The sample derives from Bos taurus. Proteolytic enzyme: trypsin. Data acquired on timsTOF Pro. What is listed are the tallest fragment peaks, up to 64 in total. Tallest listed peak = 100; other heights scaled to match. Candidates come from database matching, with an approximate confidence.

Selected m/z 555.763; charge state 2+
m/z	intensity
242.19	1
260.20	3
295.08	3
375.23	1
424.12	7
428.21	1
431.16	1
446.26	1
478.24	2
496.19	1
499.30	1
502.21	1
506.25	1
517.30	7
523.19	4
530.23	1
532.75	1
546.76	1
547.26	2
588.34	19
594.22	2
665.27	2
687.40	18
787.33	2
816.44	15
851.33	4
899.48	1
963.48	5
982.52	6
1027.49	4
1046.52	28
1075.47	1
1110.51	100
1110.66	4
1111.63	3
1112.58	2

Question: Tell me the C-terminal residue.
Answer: Lysine, i.e. K.

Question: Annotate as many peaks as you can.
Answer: y2 +IK (260.20), y3 +D (375.23), y4 +A (446.26), y5 +A (517.30), y6 +A (588.34), y7 +V (687.40), y8 +E (816.44), y9 +M(+15.99) (963.48), b2 +M(+15.99)M(+15.99) (295.08), b3 +E (424.12), b4 +V (523.19), b5 +A (594.22), b6 +A (665.27), b8 +AD (851.33), y2-H2O (242.19), y9-CH4SO (899.48), b5-CH4SO (530.23), b8-CH4SO (787.33), p-H2O++ (546.76), p-NH3++ (547.26), p (1110.51)

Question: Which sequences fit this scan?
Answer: M(+15.99)M(+15.99)EVAAADIK
Est. probability: 99%

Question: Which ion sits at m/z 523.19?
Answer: That's b4 at m/z 523.19, in other words the first 4 residues (MMEV), charge 1+.